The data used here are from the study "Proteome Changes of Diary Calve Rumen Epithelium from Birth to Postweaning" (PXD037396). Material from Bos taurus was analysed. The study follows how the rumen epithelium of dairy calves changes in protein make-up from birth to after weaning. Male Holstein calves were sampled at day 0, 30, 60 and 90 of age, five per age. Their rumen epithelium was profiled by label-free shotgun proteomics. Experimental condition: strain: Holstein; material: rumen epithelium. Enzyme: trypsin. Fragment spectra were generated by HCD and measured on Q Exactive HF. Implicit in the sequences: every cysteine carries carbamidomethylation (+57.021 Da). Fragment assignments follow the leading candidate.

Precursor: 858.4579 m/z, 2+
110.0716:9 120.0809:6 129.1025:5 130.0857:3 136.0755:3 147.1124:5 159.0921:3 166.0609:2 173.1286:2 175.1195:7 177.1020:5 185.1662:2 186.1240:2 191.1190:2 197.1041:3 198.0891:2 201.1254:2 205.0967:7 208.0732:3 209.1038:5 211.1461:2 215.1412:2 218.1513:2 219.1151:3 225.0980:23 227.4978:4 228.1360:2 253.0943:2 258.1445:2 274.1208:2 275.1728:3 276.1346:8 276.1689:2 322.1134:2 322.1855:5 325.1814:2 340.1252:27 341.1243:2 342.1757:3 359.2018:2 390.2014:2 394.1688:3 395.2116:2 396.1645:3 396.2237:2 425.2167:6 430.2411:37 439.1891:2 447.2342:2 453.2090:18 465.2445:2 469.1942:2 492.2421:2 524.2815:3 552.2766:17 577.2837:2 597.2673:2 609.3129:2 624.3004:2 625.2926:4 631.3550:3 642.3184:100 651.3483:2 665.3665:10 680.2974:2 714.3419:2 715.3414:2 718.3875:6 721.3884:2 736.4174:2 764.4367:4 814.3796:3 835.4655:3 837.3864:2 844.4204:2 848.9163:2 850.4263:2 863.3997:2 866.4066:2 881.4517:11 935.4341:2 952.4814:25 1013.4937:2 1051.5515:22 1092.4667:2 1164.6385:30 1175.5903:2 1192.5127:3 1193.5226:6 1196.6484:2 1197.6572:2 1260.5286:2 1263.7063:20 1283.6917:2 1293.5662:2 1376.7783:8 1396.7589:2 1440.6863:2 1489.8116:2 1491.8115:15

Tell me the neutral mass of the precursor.
1714.901 Da = 2 × (m/z − 1.00728).

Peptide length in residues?
Its length is 16 residues.

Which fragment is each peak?
y11+ 1164.6385, b3+ 340.1252, y9+ 952.4814, b2+ 225.0980, y10+ 1051.5515, y12+ 1263.7063, b4+ 453.2090, b5+ 552.2766, y14+ 1491.8115, y8+ 881.4517, b6+ 665.3665, immonium H 110.0716, y13+ 1376.7783, y1+ 175.1195, a4+ 425.2167, y7+ 718.3875, b7+ 764.4367, a2+ 197.1041, b8+ 835.4655, a5+ 524.2815, immonium Y 136.0755, y6+ 631.3550, HD internal 253.0943, y4+ 447.2342, b3-H2O+ 322.1134, HDIV internal 465.2445, LGS internal 258.1445

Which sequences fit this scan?
SHDIVLVAYSALGSQR
Confidence: very high
Could also be: nothing close